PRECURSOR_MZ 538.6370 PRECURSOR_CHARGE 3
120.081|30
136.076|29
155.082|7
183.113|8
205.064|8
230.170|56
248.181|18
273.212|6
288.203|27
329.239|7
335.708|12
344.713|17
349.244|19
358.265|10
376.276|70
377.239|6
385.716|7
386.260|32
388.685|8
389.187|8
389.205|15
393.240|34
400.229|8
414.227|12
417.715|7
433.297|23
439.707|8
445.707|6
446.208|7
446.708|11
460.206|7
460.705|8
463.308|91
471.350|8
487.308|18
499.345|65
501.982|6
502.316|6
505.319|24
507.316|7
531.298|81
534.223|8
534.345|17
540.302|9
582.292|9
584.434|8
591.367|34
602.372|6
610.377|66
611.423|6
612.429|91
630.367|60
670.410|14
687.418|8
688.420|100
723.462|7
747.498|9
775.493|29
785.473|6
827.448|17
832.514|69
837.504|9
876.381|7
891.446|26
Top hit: [+229.1629]-VSDVM[+15.9949]GGLFSK[+229.1629] (confident, 99%)
Mods: a TMT 6/10/11-plex tag on the N-terminus, oxidation on M5 and a TMT 6/10/11-plex tag on K11; Calculated mass: 1612.8900 Da; Error: -0.5 ppm; Bond coverage: 8 of 10; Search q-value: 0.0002; Observed mass: 1612.889 Da
Peaks accounted for: 120.08 Imm-F | 230.17 cleaved tag | 329.24 b1 | 358.27 y1-H2O | 376.28 y1 | 463.31 y2 | 531.30 b3 | 602.37 a4 | 610.38 y3 | 630.37 b4 | 723.46 y4 | 827.45 b7-CH4SO | 837.50 y6 | 891.45 b7

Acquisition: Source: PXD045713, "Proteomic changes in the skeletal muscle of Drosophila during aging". This one is from Drosophila melanogaster. Sample details: run type: fraction series; strain: w1118; material: thorax (skeletal muscle), male; mixed conditions: age 1 week and 8 weeks; fraction: 11. The proteins underwent trypsin digestion. Fragmentation was carried out by HCD, with Orbitrap Fusion as the instrument.